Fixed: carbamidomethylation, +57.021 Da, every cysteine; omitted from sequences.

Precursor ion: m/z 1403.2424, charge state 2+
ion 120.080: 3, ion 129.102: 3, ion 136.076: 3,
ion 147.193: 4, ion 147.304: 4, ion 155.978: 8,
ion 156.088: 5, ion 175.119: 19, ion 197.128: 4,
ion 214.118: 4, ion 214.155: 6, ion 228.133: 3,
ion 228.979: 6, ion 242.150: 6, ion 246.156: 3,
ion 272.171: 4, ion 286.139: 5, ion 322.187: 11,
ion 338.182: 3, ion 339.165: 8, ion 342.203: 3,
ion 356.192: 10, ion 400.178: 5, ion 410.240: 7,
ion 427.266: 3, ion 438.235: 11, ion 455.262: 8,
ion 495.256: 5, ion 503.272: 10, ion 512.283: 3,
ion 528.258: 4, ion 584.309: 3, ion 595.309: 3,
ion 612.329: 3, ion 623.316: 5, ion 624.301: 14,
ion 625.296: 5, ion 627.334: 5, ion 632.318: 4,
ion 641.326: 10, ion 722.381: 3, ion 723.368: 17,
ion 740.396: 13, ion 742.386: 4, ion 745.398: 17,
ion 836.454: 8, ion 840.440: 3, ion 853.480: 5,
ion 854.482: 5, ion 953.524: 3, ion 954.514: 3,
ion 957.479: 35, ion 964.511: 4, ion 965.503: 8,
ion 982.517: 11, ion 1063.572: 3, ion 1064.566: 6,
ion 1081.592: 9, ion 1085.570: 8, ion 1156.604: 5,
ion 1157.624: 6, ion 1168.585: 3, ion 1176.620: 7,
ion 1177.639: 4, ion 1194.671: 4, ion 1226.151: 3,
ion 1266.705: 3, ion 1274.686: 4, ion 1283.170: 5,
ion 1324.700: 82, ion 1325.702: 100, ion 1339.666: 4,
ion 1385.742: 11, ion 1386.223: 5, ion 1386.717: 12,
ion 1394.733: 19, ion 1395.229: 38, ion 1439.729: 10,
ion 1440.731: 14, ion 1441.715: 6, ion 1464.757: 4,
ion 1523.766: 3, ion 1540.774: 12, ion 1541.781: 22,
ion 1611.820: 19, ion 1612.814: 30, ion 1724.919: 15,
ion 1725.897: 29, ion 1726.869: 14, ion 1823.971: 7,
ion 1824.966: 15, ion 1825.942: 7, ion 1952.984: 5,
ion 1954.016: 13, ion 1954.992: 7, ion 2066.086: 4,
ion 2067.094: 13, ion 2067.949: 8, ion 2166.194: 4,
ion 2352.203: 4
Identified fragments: 175.12 (y1) | 246.16 (y2) | 503.27 (y4) | 632.32 (y5) | 745.40 (y6) | 957.48 (y8) | 1085.57 (y9) | 1156.60 (y10) | 1324.70 (y12) | 1439.73 (y13) | 1540.77 (y14) | 1611.82 (y15) | 1823.97 (y17) | 2066.09 (y19) | 242.15 (b2) | 356.19 (b3) | 455.26 (b4) | 512.28 (b5) | 641.33 (b6) | 740.40 (b7) | 853.48 (b8) | 982.52 (b9) | 1081.59 (b10) | 1194.67 (b11) | 1523.77 (y14-NH3) | 338.18 (b3-H2O) | 339.17 (b3-NH3) | 438.24 (b4-NH3) | 495.26 (b5-NH3) | 623.32 (b6-H2O) | 624.30 (b6-NH3) | 722.38 (b7-H2O) | 723.37 (b7-NH3) | 836.45 (b8-NH3) | 964.51 (b9-H2O) | 965.50 (b9-NH3) | 1063.57 (b10-H2O) | 1064.57 (b10-NH3) | 1177.64 (b11-NH3) | 1464.76 (b14-NH3) | 214.16 (a2) | 427.27 (a4) | 1394.73 (precursor-NH3++) | 214.12 (internal NV) | 228.13 (internal IN) | 286.14 (internal VGE) | 342.20 (internal EVL) | 854.48 (b8 iso1) | 1325.70 (y12 iso1) | 1395.23 (precursor-NH3++ iso1) | 1440.73 (y13 iso1) | 1541.78 (y14 iso1) | 1612.81 (y15 iso1)
Peptide candidates:
  QINVGEVLEVLATDPAAKPDIEAWAR - secure, 99%
Elemental formula: C125H201N33O40
Calculated monoisotopic mass: 2804.4709 Da
Precursor mass error: -0.2 ppm
Explained intensity: 69%
Cleavages seen: 21 of 25
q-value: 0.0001
Precursor neutral mass: 2804.470 Da
Order not fixed by the main ion series: Q1-I2, P15-A16, P19-D20, A23-W24

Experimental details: enzyme=trypsin. Fragmentation was carried out by HCD, with Orbitrap Exploris 480 as the instrument.